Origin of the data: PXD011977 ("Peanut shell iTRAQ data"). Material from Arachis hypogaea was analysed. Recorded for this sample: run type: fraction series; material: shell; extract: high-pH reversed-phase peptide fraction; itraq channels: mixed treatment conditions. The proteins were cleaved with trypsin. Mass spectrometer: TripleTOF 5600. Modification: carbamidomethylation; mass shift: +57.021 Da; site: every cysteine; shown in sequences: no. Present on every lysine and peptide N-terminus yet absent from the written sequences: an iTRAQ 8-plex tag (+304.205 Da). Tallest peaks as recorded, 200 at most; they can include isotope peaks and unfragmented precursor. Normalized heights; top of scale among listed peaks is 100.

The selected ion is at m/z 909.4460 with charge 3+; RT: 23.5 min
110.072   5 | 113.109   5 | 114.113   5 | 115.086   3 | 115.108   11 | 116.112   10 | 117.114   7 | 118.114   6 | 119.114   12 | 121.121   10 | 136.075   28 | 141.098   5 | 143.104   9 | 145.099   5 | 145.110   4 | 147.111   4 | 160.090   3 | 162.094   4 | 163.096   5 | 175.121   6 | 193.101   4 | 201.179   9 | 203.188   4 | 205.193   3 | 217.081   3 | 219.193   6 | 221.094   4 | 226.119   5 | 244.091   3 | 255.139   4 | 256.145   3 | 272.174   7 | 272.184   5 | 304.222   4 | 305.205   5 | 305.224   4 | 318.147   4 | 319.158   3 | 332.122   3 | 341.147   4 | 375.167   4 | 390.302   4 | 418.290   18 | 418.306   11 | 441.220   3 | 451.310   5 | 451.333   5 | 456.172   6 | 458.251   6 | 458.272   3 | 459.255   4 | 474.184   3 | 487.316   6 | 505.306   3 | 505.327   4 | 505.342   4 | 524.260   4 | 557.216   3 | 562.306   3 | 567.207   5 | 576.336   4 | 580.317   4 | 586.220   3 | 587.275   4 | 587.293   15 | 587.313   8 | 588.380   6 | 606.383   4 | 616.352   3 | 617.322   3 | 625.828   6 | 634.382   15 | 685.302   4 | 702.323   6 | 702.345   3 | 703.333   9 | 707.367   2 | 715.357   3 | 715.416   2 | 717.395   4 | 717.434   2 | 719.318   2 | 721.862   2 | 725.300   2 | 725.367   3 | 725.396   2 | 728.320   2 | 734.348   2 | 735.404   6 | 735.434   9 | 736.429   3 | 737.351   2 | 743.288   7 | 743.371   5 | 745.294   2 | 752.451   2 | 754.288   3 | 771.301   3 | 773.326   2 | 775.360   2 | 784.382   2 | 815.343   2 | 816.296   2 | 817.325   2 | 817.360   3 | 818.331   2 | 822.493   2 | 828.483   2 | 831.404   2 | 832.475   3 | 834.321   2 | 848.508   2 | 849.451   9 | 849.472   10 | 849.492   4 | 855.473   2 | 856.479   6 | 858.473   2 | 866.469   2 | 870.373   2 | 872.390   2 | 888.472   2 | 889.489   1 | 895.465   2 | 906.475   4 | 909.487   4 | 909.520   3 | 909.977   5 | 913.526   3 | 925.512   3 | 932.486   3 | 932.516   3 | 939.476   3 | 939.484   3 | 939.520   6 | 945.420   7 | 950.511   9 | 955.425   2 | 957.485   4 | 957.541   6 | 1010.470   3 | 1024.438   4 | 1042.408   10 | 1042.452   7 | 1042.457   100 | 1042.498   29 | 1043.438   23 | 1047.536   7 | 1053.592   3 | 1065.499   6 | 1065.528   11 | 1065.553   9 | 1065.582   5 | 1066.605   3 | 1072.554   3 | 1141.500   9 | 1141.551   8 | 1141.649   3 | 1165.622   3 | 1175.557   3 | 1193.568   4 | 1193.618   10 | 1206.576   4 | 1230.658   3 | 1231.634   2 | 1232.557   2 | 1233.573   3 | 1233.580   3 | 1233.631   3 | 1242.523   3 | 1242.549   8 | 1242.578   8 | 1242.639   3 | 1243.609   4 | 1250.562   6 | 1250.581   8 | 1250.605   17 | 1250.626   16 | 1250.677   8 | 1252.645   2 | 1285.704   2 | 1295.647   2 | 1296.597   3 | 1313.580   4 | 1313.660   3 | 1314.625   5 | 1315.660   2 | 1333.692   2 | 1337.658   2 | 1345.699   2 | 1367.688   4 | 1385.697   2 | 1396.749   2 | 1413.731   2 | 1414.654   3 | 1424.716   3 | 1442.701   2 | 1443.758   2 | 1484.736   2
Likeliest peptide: ISETNTDQGYATVPQDDEWPR
Assignment confidence: 99%
Molecular formula: C110[13C]7H176N31[15N]O43; Precursor error: +14.2 ppm; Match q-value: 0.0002; Protein: GBF-interacting protein 1 N-terminal domain-containing protein (Ahy_A04g020944, A0A445DJ26); Organism: Arachis hypogaea
Fragment ions: tag reporter = 113.109 | tag reporter = 114.113 | tag reporter = 115.108 | tag reporter = 116.112 | tag reporter = 117.114 | tag reporter = 118.114 | tag reporter = 119.114 | tag reporter = 121.121 | Imm-Y = 136.075 | y1 = 175.121 | internal SE = 217.081 | internal GY = 221.094 | internal PQ = 226.119 | internal DQ = 244.091 | y2 = 272.174 | internal PQD = 341.147 | a1 = 390.302 | b1 = 418.290 | y3-NH3 = 441.220 | internal PQDD = 456.172 | y3 = 458.251 | b2-H2O = 487.316 | b2 = 505.327 | y4 = 587.293 | a3 = 606.383 | b3-H2O = 616.352 | b3 = 634.382 | y5-NH3 = 685.302 | y5 = 702.323 | b4-H2O = 717.395 | b4 = 735.434 | internal PQDDEW = 771.301 | y6 = 817.360 | b5 = 849.472 | b6-H2O = 932.516 | y7 = 945.420 | b6 = 950.511 | y8-H2O = 1024.438 | y8 = 1042.457 | b7-H2O = 1047.536 | b7 = 1065.528 | y9 = 1141.551 | b8 = 1193.618 | b9-NH3 = 1233.580 | y10 = 1242.578 | b9 = 1250.626 | y11-NH3 = 1296.597 | b11 = 1484.736